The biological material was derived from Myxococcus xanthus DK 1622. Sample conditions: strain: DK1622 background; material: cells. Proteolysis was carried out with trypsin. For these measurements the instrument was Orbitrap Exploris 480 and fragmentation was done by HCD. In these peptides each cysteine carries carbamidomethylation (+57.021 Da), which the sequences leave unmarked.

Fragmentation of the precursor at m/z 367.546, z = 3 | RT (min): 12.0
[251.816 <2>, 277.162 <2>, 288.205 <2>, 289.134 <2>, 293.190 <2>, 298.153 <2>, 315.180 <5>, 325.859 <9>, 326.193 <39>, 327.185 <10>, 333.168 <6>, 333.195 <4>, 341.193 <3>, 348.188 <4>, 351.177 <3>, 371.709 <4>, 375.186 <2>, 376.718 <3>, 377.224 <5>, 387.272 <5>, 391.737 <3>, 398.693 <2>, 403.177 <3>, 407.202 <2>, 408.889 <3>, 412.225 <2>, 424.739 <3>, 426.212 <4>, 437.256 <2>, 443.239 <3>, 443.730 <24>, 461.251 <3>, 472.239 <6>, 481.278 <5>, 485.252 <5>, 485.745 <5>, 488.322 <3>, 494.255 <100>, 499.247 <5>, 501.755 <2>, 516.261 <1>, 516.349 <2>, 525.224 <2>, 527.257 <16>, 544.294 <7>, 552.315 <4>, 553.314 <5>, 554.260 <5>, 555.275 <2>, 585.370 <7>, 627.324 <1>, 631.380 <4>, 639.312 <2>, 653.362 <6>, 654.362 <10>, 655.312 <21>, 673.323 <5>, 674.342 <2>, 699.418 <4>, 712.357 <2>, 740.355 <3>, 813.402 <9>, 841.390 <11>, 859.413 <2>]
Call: ICKNPTVLR (probable)
Modifications: only the fixed ones
Chemical formula: C47H85N15O13S
Calculated mass: 1099.6172 Da
Bond coverage: 5 of 8
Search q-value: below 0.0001
Observed mass: 1099.616 Da
Order taken from the database: I1-K3, L8-R9
Annotated peaks: 585.370 [y5]; 387.272 [y3]; 699.418 [y6]; 488.322 [y4]; 288.205 [y2]; 293.190 [y5^2+]; 298.153 [b5-H2O^2+]; 516.261 [b4]